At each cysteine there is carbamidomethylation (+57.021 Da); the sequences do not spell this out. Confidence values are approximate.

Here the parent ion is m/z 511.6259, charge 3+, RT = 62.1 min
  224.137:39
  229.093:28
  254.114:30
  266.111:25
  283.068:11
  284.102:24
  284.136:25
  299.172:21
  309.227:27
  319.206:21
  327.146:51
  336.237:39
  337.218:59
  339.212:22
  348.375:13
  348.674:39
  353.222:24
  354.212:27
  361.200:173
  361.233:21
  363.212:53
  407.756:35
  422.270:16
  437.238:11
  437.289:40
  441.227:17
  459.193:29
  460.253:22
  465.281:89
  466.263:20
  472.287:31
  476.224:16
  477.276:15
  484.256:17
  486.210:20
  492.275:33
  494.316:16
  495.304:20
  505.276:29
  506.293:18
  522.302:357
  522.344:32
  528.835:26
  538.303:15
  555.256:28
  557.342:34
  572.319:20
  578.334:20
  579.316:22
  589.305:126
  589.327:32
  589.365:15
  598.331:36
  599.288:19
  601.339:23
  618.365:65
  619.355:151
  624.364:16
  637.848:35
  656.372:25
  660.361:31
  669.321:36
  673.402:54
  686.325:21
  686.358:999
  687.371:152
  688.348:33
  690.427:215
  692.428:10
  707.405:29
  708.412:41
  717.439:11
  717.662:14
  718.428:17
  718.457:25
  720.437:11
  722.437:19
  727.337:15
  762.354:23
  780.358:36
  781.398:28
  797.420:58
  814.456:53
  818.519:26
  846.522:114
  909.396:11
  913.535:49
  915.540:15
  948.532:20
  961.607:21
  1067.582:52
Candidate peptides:
#1 [Gln->pyro-Glu]-QLLQGPVKPLDWR: 99%
Elemental formula: C72H113N19O18 | Theoretical neutral mass: 1531.8511 Da | Backbone bonds with an ion: 8 of 12 | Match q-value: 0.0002
Peaks accounted for: 361.200 is y2 | 476.224 is y3 | 589.305 is y4 | 686.358 is y5 | 814.456 is y6 | 913.535 is y7 | 1067.582 is y9 | 598.331 is y10(2+) | 466.263 is b4 | 459.193 is y3-NH3 | 797.420 is y6-NH3 | 589.327 is y10-H2O(2+) | 505.276 is b5-H2O | 578.334 is b11-NH3(2+) | 299.172 is internal LQG

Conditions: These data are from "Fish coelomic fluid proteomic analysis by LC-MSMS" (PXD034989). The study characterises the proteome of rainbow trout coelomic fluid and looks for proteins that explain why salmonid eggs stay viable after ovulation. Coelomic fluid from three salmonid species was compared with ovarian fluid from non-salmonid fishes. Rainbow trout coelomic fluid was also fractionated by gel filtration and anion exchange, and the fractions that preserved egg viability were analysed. Protease: trypsin. Analysis was carried out on timsTOF Pro.